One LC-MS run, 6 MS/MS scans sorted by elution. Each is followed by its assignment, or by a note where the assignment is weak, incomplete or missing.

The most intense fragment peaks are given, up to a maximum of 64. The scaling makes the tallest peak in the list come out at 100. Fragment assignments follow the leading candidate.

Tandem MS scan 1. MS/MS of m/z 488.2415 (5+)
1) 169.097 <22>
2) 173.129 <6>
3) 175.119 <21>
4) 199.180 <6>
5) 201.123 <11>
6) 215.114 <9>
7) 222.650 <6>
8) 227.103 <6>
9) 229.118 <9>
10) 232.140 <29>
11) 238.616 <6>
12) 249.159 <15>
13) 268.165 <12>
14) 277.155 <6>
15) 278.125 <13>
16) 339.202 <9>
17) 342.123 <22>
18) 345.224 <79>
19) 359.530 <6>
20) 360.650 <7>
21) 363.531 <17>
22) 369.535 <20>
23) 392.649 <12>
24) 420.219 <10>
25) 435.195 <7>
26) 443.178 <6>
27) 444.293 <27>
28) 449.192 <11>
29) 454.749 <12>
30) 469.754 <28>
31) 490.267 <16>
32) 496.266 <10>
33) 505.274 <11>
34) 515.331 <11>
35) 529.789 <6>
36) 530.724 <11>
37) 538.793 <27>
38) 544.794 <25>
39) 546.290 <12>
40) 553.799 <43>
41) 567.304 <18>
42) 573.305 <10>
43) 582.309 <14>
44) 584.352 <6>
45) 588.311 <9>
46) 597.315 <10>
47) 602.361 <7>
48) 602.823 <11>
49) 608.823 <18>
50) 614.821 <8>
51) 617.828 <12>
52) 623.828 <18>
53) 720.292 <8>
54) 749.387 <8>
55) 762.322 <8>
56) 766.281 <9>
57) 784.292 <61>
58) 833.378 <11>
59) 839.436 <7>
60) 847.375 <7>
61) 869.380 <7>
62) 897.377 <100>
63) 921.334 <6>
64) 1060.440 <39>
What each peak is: none
Candidate: unidentified
Precursor neutral mass: 2436.171 Da

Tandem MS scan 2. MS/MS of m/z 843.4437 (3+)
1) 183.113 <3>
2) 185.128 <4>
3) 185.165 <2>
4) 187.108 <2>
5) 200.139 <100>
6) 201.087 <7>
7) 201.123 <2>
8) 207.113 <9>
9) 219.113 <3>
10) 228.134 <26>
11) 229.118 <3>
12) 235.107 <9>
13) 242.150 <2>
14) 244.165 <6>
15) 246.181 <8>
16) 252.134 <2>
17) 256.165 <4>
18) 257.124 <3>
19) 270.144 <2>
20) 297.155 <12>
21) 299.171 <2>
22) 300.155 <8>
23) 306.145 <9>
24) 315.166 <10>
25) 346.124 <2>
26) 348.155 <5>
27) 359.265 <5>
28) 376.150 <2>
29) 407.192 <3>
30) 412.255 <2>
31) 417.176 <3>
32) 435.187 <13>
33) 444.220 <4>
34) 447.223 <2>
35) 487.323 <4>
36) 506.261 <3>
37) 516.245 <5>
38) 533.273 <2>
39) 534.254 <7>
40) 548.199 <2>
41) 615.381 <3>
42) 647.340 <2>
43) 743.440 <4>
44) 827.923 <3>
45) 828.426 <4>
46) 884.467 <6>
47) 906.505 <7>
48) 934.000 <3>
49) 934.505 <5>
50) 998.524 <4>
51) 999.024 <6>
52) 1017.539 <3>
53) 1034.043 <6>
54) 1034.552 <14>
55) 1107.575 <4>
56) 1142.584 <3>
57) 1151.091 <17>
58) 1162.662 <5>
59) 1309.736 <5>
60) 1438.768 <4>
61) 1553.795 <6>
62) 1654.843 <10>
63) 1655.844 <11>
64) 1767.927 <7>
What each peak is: int. VS (187.108), a2 (200.139), int. AE (201.087), int. EV-CO (201.123), int. SF-CO (207.113), int. FA (219.113), b2 (228.134), int. EV (229.118), int. SF (235.107), int. QI (242.150), y4^2+ (244.165), y2 (246.181), int. QQ (257.124), b3-H2O (297.155), int. AEV (300.155), int. SFA (306.145), b3 (315.166), int. TDE (346.124), int. FAE (348.155), y3 (359.265), int. SFAE (435.187), b4-H2O (444.220), int. FAEV (447.223), y4 (487.323), b5 (533.273), y5 (615.381), y6 (743.440), y13^2+ (827.923), y13^2+ 13C (828.426), y14^2+ (884.467), y7 (906.505), y15^2+ (934.000), y15^2+ 13C (934.505), y16^2+ (998.524), y16^2+ 13C (999.024), y8-NH3 (1017.539), y17^2+ (1034.043), y18^2+ (1107.575), y19-NH3^2+ (1142.584), y19^2+ (1151.091), y9 (1162.662), y10 (1309.736), y11 (1438.768), y12 (1553.795), y13 (1654.843), y13 13C (1655.844), y14 (1767.927)
Candidate: [+57.0215]-AVSFAEVLTDEFKQYQQQIVK
Est. probability: 60%
Alternatives: something unlisted (40%)
Precursor neutral mass: 2527.309 Da

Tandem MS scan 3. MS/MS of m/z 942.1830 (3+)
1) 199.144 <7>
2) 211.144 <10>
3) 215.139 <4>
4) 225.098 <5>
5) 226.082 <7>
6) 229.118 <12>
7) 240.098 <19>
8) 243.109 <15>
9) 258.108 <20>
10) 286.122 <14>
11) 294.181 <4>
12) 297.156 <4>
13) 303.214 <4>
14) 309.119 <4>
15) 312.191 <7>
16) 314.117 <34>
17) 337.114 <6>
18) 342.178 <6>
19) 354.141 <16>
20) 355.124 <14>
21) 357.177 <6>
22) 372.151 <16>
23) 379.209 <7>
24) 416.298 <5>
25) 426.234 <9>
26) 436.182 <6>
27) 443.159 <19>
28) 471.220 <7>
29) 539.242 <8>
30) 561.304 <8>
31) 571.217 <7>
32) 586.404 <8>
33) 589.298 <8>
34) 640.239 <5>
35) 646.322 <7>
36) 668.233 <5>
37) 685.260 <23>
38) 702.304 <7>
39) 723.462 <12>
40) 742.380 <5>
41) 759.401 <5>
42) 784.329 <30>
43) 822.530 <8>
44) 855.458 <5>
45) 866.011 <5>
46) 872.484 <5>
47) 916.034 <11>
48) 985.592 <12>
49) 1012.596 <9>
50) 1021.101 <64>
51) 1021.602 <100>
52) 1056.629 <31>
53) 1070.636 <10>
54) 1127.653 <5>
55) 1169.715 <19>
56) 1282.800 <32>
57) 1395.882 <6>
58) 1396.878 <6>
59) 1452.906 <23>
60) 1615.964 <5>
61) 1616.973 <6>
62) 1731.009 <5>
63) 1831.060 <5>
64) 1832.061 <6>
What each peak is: int. PI (211.144), int. IT (215.139), int. VE (229.118), int. EQ-H2O (240.098), int. QN (243.109), int. EQ (258.108), a3 (286.122), int. PIT-H2O (294.181), y2 (303.214), int. PIT (312.191), b3 (314.117), int. QNV (342.178), int. EQN-H2O (354.141), int. VEQ (357.177), int. EQN (372.151), y3 (416.298), int. PITN (426.234), int. TNYG (436.182), b4 (443.159), int. VEQN (471.220), b5 (571.217), y5 (586.404), int. PITNY (589.298), int. PITNYG (646.322), b6-NH3 (668.233), b6 (685.260), y6 (723.462), b7 (784.329), y7 (822.530), y16^2+ (916.034), y8 (985.592), y18-NH3^2+ (1012.596), y18^2+ (1021.101), y18^2+ 13C (1021.602), y9 (1056.629), y19^2+ (1070.636), y20^2+ (1127.653), y10 (1169.715), y11 (1282.800), y12 (1395.882), y12 13C (1396.878), y13 (1452.906), y14 (1615.964), y14 13C (1616.973), y16 (1831.060), y16 13C (1832.061)
Candidate: C[+39.9949]AVEQNVPITNYGILIAYVHGILKR
Est. probability: 70%
Alternatives: something unlisted (30%)
Precursor neutral mass: 2823.527 Da

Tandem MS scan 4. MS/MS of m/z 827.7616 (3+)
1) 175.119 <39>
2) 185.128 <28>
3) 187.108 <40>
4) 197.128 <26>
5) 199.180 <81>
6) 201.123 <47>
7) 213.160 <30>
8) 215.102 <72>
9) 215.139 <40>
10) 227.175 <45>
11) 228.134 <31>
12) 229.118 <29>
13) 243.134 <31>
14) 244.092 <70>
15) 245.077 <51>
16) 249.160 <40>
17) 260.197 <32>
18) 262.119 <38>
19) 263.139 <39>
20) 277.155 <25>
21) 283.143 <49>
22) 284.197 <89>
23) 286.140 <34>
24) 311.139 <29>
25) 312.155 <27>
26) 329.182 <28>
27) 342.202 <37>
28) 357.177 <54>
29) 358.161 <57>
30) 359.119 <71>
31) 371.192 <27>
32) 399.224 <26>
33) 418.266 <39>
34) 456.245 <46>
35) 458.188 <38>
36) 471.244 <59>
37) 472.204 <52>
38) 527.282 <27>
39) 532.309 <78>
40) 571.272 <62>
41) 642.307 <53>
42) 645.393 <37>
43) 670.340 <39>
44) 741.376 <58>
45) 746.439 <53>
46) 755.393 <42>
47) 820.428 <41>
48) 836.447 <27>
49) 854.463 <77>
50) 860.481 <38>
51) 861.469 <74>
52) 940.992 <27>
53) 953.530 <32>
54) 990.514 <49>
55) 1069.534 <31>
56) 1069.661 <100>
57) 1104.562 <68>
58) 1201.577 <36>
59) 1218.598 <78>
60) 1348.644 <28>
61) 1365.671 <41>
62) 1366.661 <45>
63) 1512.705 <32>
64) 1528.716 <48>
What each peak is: int. AL (185.128), a2 (187.108), int. TL-H2O (197.128), y4-NH3^2+ (201.123), int. IV (213.160), b2 (215.102), int. TL (215.139), int. LN (228.134), int. DI (229.118), int. NE (244.092), int. EN[+0.9840] (245.077), y2 (260.197), int. FN (262.119), int. VY (263.139), int. YF-CO (283.143), int. IVA (284.197), b3 (286.140), int. YF (311.139), int. TLN (329.182), int. AGDI (357.177), int. NEN[+0.9840] (359.119), int. DIVA (399.224), y4 (418.266), b5 (458.188), y5 (532.309), b6 (571.272), y6 (645.393), b7 (670.340), b8 (741.376), y7 (746.439), b9-H2O (836.447), b9 (854.463), y8 (861.469), b10 (953.530), y9 (990.514), y10 (1104.562), y11-NH3 (1201.577), y11 (1218.598), y12-NH3 (1348.644), y12 (1365.671), y13 (1528.716)
Candidate: VDAGDIVALVYFNNEN[+0.9840]TLNSALK
Est. probability: 95%
PTMs: deamidation on N16
Monoisotopic mass: 2480.2435 Da
Explained intensity: 66%
Backbone bonds with an ion: 18 of 22
Precursor neutral mass: 2480.263 Da

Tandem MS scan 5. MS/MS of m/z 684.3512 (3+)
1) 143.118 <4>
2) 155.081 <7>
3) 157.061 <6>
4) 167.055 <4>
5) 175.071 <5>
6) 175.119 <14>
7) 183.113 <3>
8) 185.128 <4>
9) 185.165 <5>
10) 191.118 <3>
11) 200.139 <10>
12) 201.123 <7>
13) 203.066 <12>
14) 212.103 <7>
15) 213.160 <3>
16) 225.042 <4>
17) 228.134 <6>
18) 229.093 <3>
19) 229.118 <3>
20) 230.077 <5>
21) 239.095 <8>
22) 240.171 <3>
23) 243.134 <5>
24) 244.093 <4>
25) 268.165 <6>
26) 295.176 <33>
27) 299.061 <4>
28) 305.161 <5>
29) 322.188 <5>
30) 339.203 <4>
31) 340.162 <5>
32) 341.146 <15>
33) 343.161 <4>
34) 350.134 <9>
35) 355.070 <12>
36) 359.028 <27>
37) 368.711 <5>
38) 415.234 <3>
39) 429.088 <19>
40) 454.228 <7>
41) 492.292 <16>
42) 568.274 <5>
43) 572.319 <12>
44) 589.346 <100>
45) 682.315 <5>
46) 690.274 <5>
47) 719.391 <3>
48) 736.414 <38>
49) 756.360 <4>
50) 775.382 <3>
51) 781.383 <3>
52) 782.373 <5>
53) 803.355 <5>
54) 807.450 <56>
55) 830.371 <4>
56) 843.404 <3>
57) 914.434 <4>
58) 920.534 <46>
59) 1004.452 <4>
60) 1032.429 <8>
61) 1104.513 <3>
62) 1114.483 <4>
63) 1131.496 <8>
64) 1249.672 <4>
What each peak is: int. PG (155.081), a2 (175.071), y1 (175.119), int. LA (185.128), int. VL-CO (185.165), int. IN[+0.9840]-CO (201.123), b2 (203.066), int. PN (212.103), int. VL (213.160), int. IN[+0.9840] (229.118), int. N[+0.9840]N (230.077), int. Q[+0.9840]I (243.134), int. NQ[+0.9840] (244.093), int. PGI (268.165), y5^2+ (295.176), y2-NH3 (305.161), y2 (322.188), int. PNQ[+0.9840] (341.146), int. IN[+0.9840]N (343.161), b3 (350.134), y6^2+ (368.711), int. FPGI (415.234), int. PNQ[+0.9840]I (454.228), y4 (492.292), y5-NH3 (572.319), y5 (589.346), b6 (690.274), y6-NH3 (719.391), y6 (736.414), b7 (803.355), y7 (807.450), y8 (920.534), b9 (1032.429), b10 (1131.496)
Candidate: SDFPNQ[+0.9840]IN[+0.9840]NVLAFPGIFR
Est. probability: 35%
Alternatives: SDFPN[+0.9840]QIN[+0.9840]NVLAFPGIFR (30%); SDFPNQ[+0.9840]INN[+0.9840]VLAFPGIFR (15%); SDFPN[+0.9840]QINN[+0.9840]VLAFPGIFR (15%)
Same sequence; the site is what is uncertain.
Precursor neutral mass: 2050.032 Da

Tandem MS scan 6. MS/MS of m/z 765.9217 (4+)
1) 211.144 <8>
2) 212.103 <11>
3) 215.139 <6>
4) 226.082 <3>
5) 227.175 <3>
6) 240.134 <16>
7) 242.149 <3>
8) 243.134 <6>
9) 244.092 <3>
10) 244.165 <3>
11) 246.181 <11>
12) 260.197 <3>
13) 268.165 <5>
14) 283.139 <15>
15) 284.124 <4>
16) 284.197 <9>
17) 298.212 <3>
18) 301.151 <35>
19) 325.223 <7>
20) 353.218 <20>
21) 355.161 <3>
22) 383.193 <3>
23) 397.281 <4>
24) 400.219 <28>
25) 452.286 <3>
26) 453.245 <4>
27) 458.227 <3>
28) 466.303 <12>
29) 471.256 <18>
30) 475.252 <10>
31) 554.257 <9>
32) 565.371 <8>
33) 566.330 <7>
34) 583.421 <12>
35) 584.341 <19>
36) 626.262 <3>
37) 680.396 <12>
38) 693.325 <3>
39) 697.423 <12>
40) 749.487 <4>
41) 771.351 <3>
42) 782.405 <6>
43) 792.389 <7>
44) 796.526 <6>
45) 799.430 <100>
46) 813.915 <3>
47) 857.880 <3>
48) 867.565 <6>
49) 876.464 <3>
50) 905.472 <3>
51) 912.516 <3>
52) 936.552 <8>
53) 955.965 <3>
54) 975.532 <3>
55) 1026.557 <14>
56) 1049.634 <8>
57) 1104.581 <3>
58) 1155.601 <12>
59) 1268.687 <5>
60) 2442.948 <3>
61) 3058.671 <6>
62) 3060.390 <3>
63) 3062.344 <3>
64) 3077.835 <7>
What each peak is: int. IP (211.144), int. PN (212.103), int. TI (215.139), int. EN-H2O (226.082), int. II (227.175), int. PAA (240.134), int. IE (243.134), int. EN (244.092), y2 (246.181), b3-H2O (283.139), b3-NH3 (284.124), int. VAI (284.197), int. AII (298.212), b3 (301.151), int. IPAA (353.218), b4-NH3 (383.193), int. VAII (397.281), b4 (400.219), b5-H2O (453.245), y4-NH3 (458.227), int. PAAIL (466.303), b5 (471.256), y4 (475.252), int. PNIND (554.257), int. PAAILV (565.371), b6-H2O (566.330), b6 (584.341), b7-NH3 (680.396), b7 (697.423), y7-NH3 (782.405), y7 (799.430), y14^2+ (813.915), y8 (912.516), b10 (936.552), y9 (1026.557), b11 (1049.634), y10 (1155.601), y11 (1268.687)
Candidate: NSVVAIIPAAILVDGPC[+57.0215]TIENIPNINDVK isolated at M+1
Est. probability: 99%
PTMs: carbamidomethylation on C17
Monoisotopic mass: 3058.6373 Da
Explained intensity: 81%
Backbone bonds with an ion: 15 of 28
Precursor neutral mass: 3059.658 Da (M+1 peak)

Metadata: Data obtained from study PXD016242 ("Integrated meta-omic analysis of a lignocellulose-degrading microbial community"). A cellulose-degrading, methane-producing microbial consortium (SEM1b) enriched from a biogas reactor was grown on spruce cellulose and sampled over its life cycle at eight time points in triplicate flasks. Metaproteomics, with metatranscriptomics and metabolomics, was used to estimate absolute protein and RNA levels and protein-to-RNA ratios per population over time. Conditions of this sample: organism: SEM1b microbial consortium (Ruminiclostridium thermocellum, Coprothermobacter proteolyticus, Methanothermobacter thermautotrophicus and others); material: cells from culture; medium: spruce cellulose medium; time: 23 h. The proteins had been digested by trypsin. Setup: Q Exactive, HCD.